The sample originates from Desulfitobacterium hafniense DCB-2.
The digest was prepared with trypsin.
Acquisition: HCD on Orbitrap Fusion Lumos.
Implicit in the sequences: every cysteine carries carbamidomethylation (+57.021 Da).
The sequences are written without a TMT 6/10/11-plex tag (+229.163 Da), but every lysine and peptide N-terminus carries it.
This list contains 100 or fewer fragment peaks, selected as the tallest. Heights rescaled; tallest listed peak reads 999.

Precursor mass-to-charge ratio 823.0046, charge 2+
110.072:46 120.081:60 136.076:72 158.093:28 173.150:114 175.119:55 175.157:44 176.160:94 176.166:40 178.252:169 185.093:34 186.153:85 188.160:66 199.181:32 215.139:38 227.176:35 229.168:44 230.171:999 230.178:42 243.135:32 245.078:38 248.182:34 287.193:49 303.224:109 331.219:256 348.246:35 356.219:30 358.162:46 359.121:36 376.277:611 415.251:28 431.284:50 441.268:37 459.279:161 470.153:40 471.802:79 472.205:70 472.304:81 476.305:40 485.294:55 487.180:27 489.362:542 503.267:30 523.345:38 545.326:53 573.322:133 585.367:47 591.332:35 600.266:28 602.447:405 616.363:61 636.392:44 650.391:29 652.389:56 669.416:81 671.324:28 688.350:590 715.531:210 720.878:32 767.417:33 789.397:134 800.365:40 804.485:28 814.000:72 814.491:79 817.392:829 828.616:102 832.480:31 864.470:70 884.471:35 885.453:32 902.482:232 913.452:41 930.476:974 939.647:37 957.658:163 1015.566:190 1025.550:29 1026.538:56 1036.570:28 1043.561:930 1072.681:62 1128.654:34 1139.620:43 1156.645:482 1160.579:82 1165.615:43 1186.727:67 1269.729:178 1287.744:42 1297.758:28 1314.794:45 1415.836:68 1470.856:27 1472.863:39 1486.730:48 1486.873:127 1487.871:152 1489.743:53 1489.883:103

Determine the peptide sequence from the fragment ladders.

The precursor at m/z 823.0046, charge 2+, has a neutral mass of 1643.995 Da.

y ions: C-terminus first, starting mass water plus a proton (19.018):
y1 376.277: +357.259 = K(+229.16)
y2 489.362: +113.085 = L/I
y3 602.447: +113.085 = L/I
y4 715.531: +113.084 = L/I
y5 828.616: +113.085 = L/I
y6 957.658: +129.042 = E
y7 1072.681: +115.023 = D
y8 1186.727: +114.046 = N
y9 1314.794: +128.067 = Q
Gap between the last y ion and the whole peptide (MH+): 330.21 = T with the terminal +229.16

b series, read from the N-terminus, starting from a proton (1.007):
b1 331.219: +330.212 = T with the terminal +229.16
b2 459.279: +128.060 = Q
b3 573.322: +114.043 = N
b4 688.350: +115.028 = D
b5 817.392: +129.042 = E
b6 930.476: +113.084 = L/I
b7 1043.561: +113.085 = L/I
b8 1156.645: +113.084 = L/I
b9 1269.729: +113.084 = L/I
From: last b ion; to: whole peptide (MH+ - H2O); difference: 357.26 = K(+229.16)

Match: TQNDELIIIK, calculated mass 1643.986 Da. The mass differences alone cannot distinguish L from I.

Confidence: high
Labelled peaks:
* 199.181 = internal LI-CO
* 215.139 = internal EL-CO
* 227.176 = internal LI
* 230.171 = tag ion
* 243.135 = internal EL
* 245.078 = internal DE
* 303.224 = a1
* 331.219 = b1
* 356.219 = internal ELI
* 358.162 = internal DEL
* 359.121 = internal NDE
* 376.277 = y1
* 431.284 = a2
* 441.268 = b2-H2O
* 459.279 = b2
* 472.205 = internal NDEL
* 487.180 = internal QNDE
* 489.362 = y2
* 545.326 = a3
* 573.322 = b3
* 602.447 = y3
* 671.324 = b4-NH3
* 688.350 = b4
* 715.531 = y4
* 789.397 = a5
* 800.365 = b5-NH3
* 814.000 = precursor-H2O^2+
* 814.491 = precursor-NH3^2+
* 817.392 = b5
* 828.616 = y5
* 902.482 = a6
* 913.452 = b6-NH3
* 930.476 = b6
* 939.647 = y6-H2O
* 957.658 = y6
* 1015.566 = a7
* 1025.550 = b7-H2O
* 1026.538 = b7-NH3
* 1043.561 = b7
* 1072.681 = y7
* 1128.654 = a8
* 1139.620 = b8-NH3
* 1156.645 = b8
* 1186.727 = y8
* 1269.729 = b9
* 1297.758 = y9-NH3
* 1314.794 = y9